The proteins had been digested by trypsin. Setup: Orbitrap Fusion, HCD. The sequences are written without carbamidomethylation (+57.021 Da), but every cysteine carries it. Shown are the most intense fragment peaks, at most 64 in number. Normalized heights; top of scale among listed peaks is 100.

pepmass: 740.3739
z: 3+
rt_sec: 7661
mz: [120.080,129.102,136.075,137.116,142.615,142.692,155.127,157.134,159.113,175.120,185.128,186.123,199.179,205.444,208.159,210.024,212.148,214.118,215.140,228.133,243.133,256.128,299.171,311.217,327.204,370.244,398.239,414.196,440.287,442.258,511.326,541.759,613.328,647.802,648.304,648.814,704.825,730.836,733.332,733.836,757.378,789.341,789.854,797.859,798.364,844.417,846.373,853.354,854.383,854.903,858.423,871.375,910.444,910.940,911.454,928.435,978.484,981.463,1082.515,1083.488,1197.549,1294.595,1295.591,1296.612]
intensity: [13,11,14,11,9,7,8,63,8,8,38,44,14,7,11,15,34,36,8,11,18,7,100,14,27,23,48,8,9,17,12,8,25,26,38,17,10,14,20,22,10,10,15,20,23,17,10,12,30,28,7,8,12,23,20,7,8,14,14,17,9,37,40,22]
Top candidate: AIDVLLEGNPDTHSWEMVGK[Label:13C(6)15N(2)]
Conf.: 0.90
Other possibilities: none close
Formula: C91[13C]6H151N23[15N]2O32S; Precursor error: +8.1 ppm; Explained intensity: 43%; Bond coverage: 15 of 19; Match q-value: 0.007; Neutral mass: 2218.100 Da; Order not fixed by the main ion series: A1-I2, D3-V4, W15-E16
Peak assignments:
mz,ion
155.127,y1
212.148,y2
311.217,y3
442.258,y4
757.378,y6
844.417,y7
981.463,y8
1082.515,y9
541.759,y9++
1197.549,y10
1294.595,y11
647.802,y11++
704.825,y12++
733.332,y13++
797.859,y14++
910.940,y16++
185.128,b2
137.116,y1-H2O
414.196,y7-NH3++
789.341,y14-NH3++
157.134,a2
648.304,y11++ isotope
733.836,y13++ isotope
798.364,y14++ isotope
1295.591,y11 isotope